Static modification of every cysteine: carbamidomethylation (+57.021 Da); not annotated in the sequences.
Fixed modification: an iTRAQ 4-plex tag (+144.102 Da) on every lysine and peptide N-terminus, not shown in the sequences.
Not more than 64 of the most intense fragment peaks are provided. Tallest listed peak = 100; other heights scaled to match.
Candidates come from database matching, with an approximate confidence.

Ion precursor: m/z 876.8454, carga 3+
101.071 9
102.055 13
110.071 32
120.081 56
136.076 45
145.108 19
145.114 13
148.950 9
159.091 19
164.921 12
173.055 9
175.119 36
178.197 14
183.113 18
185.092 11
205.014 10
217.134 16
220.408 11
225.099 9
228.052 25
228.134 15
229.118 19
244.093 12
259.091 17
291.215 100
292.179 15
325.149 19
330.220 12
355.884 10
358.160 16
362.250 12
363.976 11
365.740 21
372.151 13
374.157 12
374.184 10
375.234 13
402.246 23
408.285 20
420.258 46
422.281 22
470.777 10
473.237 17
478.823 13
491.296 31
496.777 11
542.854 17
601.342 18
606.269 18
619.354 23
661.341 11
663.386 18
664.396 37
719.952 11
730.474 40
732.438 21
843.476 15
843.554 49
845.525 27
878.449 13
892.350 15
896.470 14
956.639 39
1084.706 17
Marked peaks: y1 +K 291.215; y2 +E 420.258; y3 +A 491.296; y4 +Q 619.354; y5 +L 732.438; y6 +I 845.525; b3^2 +KLE 330.220; b4 +A 730.474; b4^2 365.740; b5 +L 843.554; b5^2 422.281; b6 +L 956.639; b6^2 478.823; b7 +Q 1084.706; b7^2 542.854; b10^2 +GGE 664.396; y2-H2O 402.246; y4-H2O 601.342; internal-EV 229.118; internal-GGE 244.093; internal-EE 259.091; internal-EVE 358.160; internal-QGGE 372.151; imm Q 101.071; imm E 102.055; whole tag 145.108
Best hit: KLEALLQGGEVEEVILQAEK [firm]
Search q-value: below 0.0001; Protein match: NADH dehydrogenase [ubiquinone] 1 alpha subcomplex subunit 5 (Ndufa5, Q9CPP6); Position in protein: 67-86; Residues the ladder does not order: K1-E3, G8-E10, V11-V14

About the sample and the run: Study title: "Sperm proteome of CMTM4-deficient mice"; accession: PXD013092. The biological source of the sample is Mus musculus. The sample: material: sperm; itraq mix: Cmtm4 knockout and wild type. Enzyme used for proteolysis: trypsin. The instrument was Q Exactive.